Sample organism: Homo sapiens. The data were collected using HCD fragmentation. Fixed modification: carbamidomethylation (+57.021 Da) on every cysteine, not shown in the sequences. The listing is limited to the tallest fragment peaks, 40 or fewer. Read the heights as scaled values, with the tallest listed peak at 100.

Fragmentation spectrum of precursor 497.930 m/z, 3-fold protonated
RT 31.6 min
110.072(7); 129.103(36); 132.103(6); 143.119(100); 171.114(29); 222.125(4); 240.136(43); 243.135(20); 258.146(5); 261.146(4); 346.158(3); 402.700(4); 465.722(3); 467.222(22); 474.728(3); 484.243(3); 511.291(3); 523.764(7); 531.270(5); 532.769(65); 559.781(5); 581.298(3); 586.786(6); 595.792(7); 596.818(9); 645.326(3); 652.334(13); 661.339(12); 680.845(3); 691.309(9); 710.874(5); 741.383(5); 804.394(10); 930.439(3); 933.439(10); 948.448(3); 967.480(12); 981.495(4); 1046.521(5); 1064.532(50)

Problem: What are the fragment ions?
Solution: imm H at 110.072, y1 at 132.103, a2 at 143.119, b2 at 171.114, internal EK-H2O at 240.136, y2-H2O at 243.135, internal EK at 258.146, y2 at 261.146, y8++ at 484.243, y4 at 511.291, y9-H2O++ at 523.764, y9++ at 532.769, b10++ at 559.781, y10++ at 596.818, y11-H2O++ at 652.334, y11++ at 661.339, b12++ at 680.845, internal PPQ[+0.9840]TEH at 691.309, y12++ at 710.874, y6 at 741.383, y8 at 967.480, b9 at 981.495, y9-H2O at 1046.521, y9 at 1064.532

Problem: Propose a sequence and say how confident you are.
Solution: AVEKPPQ[+0.9840]TEHIEL
Conf.: confident
Close rivals: none in contention

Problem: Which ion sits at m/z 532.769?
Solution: m/z 532.769 = y9++; the last 9 residues (PPQTEHIEL), charge 2+.

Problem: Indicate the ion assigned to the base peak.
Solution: What appears at m/z 143.119 is a2, namely the first 2 residues (AV), charge 1+, minus CO.

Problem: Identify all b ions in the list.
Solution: b2, b9, b10 and b12.